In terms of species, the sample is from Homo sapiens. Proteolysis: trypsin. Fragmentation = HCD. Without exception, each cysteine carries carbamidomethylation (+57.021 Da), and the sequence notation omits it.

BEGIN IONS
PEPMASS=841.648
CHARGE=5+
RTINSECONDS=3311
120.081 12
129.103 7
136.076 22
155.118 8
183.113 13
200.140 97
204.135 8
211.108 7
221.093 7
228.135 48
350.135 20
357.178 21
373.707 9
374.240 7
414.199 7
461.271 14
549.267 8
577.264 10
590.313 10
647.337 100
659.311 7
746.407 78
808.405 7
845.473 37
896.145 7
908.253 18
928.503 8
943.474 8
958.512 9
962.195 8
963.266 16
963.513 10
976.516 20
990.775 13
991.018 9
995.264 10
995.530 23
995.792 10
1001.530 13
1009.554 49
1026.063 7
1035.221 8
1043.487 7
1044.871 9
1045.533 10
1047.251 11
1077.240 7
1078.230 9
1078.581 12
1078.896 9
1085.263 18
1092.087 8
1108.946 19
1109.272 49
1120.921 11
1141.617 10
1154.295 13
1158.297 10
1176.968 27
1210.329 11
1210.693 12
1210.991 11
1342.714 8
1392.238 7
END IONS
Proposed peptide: NLEGYVGFANLPNQVYRKSVKRGFEFTLMVVGESGLGK
Match confidence: 90%
Elemental formula: C191H299N51O54S | Theoretical neutral mass: 4203.1939 Da | Cleavages seen: 17 of 37 | Protein: Septin-7 (SEPTIN7, Q16181)
Peak assignments:
120.081	imm. F
129.103	y1-H2O
136.076	imm. Y
200.140	a2
204.135	y2
211.108	b2-NH3
221.093	internal GY
228.135	b2
350.135	internal EGY
357.178	b3
373.707	y8²⁺
374.240	y4
414.199	b4
461.271	y5
549.267	a5
577.264	b5
590.313	y6
647.337	y7
659.311	b6-NH3
746.407	y8
845.473	y9
958.512	y10-H2O
976.516	y10
1009.554	y27³⁺
1047.251	y28³⁺
1085.263	y29³⁺
1108.946	y30³⁺
1109.272	y30³⁺ M+1
1176.968	y32³⁺